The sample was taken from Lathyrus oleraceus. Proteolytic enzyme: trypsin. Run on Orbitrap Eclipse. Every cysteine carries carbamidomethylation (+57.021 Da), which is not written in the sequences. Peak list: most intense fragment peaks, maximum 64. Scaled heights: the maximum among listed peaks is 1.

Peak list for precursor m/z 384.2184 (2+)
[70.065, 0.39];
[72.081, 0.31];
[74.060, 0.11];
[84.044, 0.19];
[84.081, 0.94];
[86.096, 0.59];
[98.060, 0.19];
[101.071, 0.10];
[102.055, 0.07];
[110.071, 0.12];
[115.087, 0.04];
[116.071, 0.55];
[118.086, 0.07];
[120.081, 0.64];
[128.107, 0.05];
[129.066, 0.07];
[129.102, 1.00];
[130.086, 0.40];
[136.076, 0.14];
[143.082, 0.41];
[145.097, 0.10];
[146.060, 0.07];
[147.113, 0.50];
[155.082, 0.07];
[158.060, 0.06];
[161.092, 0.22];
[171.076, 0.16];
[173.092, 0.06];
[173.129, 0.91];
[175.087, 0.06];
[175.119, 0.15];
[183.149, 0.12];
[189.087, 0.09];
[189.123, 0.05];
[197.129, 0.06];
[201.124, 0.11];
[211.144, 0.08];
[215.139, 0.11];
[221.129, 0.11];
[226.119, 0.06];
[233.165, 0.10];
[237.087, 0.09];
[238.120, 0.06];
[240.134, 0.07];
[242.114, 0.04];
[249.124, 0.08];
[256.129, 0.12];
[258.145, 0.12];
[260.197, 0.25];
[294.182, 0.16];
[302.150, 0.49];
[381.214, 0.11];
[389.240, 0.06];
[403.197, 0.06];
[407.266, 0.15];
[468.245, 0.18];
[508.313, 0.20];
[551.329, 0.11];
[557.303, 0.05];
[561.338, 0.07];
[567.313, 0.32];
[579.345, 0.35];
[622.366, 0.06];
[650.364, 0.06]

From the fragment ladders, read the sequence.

The precursor is at m/z 384.2184, its charge is 2+, and its neutral mass is 766.422 Da.

y ions, from the C-terminus, starting at water plus a proton (19.018):
y1 147.113: +128.095 = K
y2 294.182: +147.069 = F
y3 381.214: +87.032 = S
y4 468.245: +87.031 = S
y5 567.313: +99.068 = V
From the last y ion to the intact peptide (MH+): 200.12 = a gap that fits L/I + S, or T + V (order open)

Result: (200.12 Da)VSSFK, incomplete where a mass is shown.

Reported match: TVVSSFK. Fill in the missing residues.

200.12: TV, 200.116 by calculation
Total: 766.423 Da calculated, 766.422 Da from the precursor.

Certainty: probable, 90%
Also possible: STATFIK | unlikely, 5%
Fragment ions for the first candidate:
72.081  imm. V
74.060  a1+
84.081  imm. K-NH3
120.081  imm. F
129.102  y1-H2O+
130.086  y1-NH3+
147.113  y1+
173.129  a2+
201.124  b2+
294.182  y2+
381.214  y3+
468.245  y4+
567.313  y5+